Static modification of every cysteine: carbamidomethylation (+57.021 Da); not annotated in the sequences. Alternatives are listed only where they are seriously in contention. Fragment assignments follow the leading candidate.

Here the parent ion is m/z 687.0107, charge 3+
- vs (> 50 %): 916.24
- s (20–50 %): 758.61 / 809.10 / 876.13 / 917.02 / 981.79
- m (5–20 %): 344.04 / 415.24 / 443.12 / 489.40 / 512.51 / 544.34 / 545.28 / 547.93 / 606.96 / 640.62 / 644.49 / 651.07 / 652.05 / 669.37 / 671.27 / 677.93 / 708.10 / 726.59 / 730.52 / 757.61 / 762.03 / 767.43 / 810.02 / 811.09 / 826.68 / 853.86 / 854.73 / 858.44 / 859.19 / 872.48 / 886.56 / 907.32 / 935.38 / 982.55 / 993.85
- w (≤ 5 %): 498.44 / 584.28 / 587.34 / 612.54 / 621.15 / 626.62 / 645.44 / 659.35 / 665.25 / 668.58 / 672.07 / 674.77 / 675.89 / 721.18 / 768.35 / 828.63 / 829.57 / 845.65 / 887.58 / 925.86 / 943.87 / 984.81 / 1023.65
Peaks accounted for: 659.35 is y7 | 730.52 is y8 +A | 886.56 is y10 +GV | 1023.65 is y11 +H | 512.51 is y11(2+) | 708.10 is y14(2+) +YVE | 809.10 is y16(2+) +TT | 858.44 is y17(2+) +V | 916.24 is y18(2+) +D | 981.79 is y19(2+) +M | 344.04 is b3 +PMD | 443.12 is b4 +V | 907.32 is b8 | 587.34 is b10(2+) +EH | 606.96 is b11-18(2+) | 544.34 is y6 or b5 | 758.61 is y15(2+) or b14(2+) | 887.58 is y10 iso1
First choice: PMDVTTYVEHGVADVGIAGK (confidence 99%)
Mods: none
Matched intensity: 48%
Cleavages seen: 10 of 19
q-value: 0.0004
Precursor neutral mass: 2058.010 Da

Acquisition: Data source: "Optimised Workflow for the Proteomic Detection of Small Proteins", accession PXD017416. Sample source (organism): Bacillus subtilis subsp. subtilis str. 168. Experimental condition: strain: 168 trp+; material: cells (intracellular proteins); extract: Lys-C digest; method: LTQ Orbitrap Elite, CID. Acquired with CID fragmentation. Fragment masses are of low resolution, good to about 0.5 m/z.